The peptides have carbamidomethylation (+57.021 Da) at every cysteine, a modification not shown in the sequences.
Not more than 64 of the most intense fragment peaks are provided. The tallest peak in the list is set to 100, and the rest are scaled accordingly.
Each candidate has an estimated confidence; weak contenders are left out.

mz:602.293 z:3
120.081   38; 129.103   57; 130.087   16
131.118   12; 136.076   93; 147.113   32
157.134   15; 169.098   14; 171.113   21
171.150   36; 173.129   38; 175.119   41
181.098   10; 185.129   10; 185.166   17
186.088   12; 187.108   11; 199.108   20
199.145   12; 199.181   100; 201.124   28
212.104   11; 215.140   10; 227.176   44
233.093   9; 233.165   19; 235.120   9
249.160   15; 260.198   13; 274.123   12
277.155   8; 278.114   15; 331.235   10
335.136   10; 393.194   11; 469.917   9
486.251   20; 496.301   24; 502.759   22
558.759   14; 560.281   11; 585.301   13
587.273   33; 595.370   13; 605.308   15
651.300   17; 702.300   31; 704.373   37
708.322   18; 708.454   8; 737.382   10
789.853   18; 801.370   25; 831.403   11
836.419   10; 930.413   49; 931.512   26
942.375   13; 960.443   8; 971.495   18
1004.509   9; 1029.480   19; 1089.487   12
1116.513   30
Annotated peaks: imm Y at 136.076, internal SV-H2O at 169.098, y1 at 175.119, internal GQ at 186.088, internal SV at 187.108, a2 at 199.181, b2 at 227.176, internal LY-CO at 249.160, internal LY at 277.155, internal YN at 278.114, internal YNG at 335.136, y3 at 393.194, y10^2+ at 558.759, y5 at 587.273, y12^2+ at 651.300, y6 at 702.300, y13^2+ at 708.322, y14^2+ at 789.853, y7 at 801.370, y8 at 930.413, b9 at 1004.509, y9 at 1029.480, y10 at 1116.513
Likeliest peptide: ILYNGQSVEVDGHSMR
Reliability: 0.99
Mods: none
Matched intensity: 46%
Bond coverage: 11 of 15
Protein match: Receptor-type tyrosine-protein phosphatase F (PTPRF, P10586)
Organism: Homo sapiens
Precursor neutral mass: 1803.857 Da
Stretches of unproven order: G5-Q6, G12-H13, S14-M15

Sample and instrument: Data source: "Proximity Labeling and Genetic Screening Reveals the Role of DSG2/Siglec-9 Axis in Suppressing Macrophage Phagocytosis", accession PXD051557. Origin (species): Homo sapiens. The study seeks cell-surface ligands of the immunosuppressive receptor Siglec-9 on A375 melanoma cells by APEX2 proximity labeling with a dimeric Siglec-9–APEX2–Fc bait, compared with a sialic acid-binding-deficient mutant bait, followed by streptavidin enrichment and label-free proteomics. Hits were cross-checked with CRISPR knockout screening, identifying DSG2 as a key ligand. Conditions of this sample: strain: A375 melanoma cell line; material: cells; extract: streptavidin enrichment of biotinylated proteins. The sample was digested using trypsin. Instrument = Q Exactive; fragmentation = HCD.